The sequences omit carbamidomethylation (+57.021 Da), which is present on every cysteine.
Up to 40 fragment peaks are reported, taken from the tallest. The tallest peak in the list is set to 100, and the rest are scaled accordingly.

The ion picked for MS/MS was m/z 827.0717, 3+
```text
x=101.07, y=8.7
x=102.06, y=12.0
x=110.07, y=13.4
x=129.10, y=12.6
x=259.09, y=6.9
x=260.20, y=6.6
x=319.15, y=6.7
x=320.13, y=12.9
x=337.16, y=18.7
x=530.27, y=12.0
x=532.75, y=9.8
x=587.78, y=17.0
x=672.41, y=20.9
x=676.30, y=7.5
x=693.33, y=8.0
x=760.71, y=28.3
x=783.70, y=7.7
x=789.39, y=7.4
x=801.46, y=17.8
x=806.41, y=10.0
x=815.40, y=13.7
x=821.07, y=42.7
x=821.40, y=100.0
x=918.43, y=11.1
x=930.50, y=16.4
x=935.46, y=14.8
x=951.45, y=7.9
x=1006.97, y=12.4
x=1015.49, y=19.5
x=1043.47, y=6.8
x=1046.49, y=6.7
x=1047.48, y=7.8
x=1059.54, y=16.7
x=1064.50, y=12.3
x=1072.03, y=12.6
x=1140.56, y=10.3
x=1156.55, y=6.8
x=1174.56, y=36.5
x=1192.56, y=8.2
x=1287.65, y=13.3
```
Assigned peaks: y2 +KL at 260.20 | y6 at 672.41 | y7 +E at 801.46 | y8 +E at 930.50 | y9 +E at 1059.54 | y9++ at 530.27 | y10 +D at 1174.56 | y10++ at 587.78 | y11 +L at 1287.65 | y16++ at 951.45 | y17++ +Q at 1015.49 | y18++ +I at 1072.03 | y19++ +H at 1140.56 | y19+++ at 760.71 | b3 +QAH at 337.16 | b6 +IQD at 693.33 | b7 +L at 806.41 | b8 +E at 935.46 | b9 +E at 1064.50 | b9++ at 532.75 | b10 +Q at 1192.56 | b18++ at 1046.49 | y10-H2O at 1156.55 | y17-NH3++ at 1006.97 | b3-H2O at 319.15 | b3-NH3 at 320.13 | b6-NH3 at 676.30 | b7-NH3 at 789.39 | b8-NH3 at 918.43 | b9-NH3 at 1047.48 | a1 at 101.07 | p-H2O+++ at 821.07 | p-NH3+++ at 821.40 | internal-EE at 259.09 | E immonium at 102.06 | H immonium at 110.07
Top hit: QAHIQDLEEQLDEEEGARQKL
Assignment confidence: firm, 99%
Other candidates: -
Mods: none
Elemental formula: C103H167N31O40
Explained intensity: 93%
Bonds covered: 16 of 20
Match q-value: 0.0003

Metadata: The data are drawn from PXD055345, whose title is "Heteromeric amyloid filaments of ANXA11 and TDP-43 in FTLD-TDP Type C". Sampled organism(s): Homo sapiens. The sample: material: prefrontal cortex, sarkosyl-insoluble filament extract; clinical group: FTLD-TDP type C; extract: sarkosyl-insoluble, chymotrypsin digest; fraction: 1. Cleavage enzyme: chymotrypsin. Note that the data were acquired on Q Exactive Plus with HCD fragmentation.